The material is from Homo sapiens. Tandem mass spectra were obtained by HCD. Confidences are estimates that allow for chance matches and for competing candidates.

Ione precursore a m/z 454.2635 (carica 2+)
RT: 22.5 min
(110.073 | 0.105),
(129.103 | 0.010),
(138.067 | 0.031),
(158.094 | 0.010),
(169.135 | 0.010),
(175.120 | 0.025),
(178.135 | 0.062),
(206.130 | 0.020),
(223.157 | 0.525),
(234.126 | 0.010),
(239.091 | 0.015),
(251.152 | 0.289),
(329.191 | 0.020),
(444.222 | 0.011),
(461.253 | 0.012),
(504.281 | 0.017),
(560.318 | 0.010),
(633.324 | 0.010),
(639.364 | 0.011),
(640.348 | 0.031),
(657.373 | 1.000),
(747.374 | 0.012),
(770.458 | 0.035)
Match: HIPVTNAR (99%)
Chemical formula: C39H66N14O11
Monoisotopic mass: 906.5035 Da
Error: +9.8 ppm
Explained intensity: 91%
Cleavages seen: 5 of 7
Source protein: Aminopeptidase O (AOPEP, Q8N6M6)
Residues: 81-88
Precursor neutral mass: 906.512 Da
Order not fixed by the main ion series: T5-A7
Assigned peaks:
(110.073 | 0.105) H immonium,
(129.103 | 0.010) ?,
(138.067 | 0.031) ?,
(158.094 | 0.010) y1-17,
(169.135 | 0.010) ?,
(175.120 | 0.025) y1,
(178.135 | 0.062) ?,
(206.130 | 0.020) ?,
(223.157 | 0.525) a2,
(234.126 | 0.010) ?,
(239.091 | 0.015) ?,
(251.152 | 0.289) b2,
(329.191 | 0.020) y6^2,
(444.222 | 0.011) y4-17,
(461.253 | 0.012) y4,
(504.281 | 0.017) ?,
(560.318 | 0.010) y5,
(633.324 | 0.010) ?,
(639.364 | 0.011) y6-18,
(640.348 | 0.031) y6-17,
(657.373 | 1.000) y6,
(747.374 | 0.012) ?,
(770.458 | 0.035) y7